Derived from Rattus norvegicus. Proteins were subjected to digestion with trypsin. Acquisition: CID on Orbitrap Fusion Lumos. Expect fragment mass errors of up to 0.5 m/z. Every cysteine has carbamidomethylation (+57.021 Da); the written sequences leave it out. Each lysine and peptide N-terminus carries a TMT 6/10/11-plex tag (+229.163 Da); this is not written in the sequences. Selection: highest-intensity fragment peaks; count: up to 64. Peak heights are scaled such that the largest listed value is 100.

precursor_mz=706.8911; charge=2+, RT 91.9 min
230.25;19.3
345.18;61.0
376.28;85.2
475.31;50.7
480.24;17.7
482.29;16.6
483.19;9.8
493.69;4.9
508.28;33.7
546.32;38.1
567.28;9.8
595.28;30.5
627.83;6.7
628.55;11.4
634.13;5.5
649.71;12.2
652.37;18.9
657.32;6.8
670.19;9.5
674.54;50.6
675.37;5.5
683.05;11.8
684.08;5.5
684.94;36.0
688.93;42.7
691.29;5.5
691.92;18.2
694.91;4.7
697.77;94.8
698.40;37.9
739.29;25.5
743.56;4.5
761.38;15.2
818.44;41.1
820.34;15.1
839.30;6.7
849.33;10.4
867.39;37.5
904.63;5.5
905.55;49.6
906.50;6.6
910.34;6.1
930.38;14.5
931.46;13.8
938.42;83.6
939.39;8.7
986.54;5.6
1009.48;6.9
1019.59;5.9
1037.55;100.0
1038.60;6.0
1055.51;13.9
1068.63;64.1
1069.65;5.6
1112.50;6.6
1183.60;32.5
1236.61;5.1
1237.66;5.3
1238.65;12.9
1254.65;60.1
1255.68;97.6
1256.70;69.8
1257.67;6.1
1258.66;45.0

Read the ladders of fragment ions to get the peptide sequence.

The 2+ precursor ion, m/z 706.8911, has neutral mass 1411.768 Da.

Here is the y series, read from the C-terminus and starting from water plus a proton (19.018):
y1 376.28: +357.26 = K(+229.16)
y2 475.31: +99.03 = V
y3 546.32: +71.01 = A
y4 674.54: +128.22 = Q
y5 761.38: +86.84 = S
y6 818.44: +57.06 = G
y7 905.55: +87.11 = S
y8 1068.63: +163.08 = Y
From the final y ion to the full peptide (MH+): 344.14 = D with the terminal +229.16

For the b series, read from the N-terminus and start from a proton (1.007):
b1 345.18: +344.17 = D with the terminal +229.16
b2 508.28: +163.10 = Y
b3 595.28: +87.00 = S
b4 652.37: +57.09 = G
b5 739.29: +86.92 = S
b6 867.39: +128.10 = Q
b7 938.42: +71.03 = A
b8 1037.55: +99.13 = V
Spacing between the final b ion and MH+ minus water: 357.21 = K(+229.16)

The matching peptide is DYSGSQAVK; 1411.771 Da is its calculated mass.

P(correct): 99%
Annotated peaks:
376.28 → y1
475.31 → y2
546.32 → y3
674.54 → y4
761.38 → y5
818.44 → y6
905.55 → y7
1068.63 → y8
345.18 → b1
508.28 → b2
595.28 → b3
652.37 → b4
739.29 → b5
867.39 → b6
938.42 → b7
1037.55 → b8
657.32 → y4-NH3
743.56 → y5-H2O
849.33 → b6-H2O
1019.59 → b8-H2O
480.24 → a2
567.28 → a3
910.34 → a7
1009.48 → a8
697.77 → prec-H2O^2+
675.37 → y4 M+1
906.50 → y7 M+1
939.39 → b7 M+1
1038.60 → b8 M+1
1069.65 → y8 M+1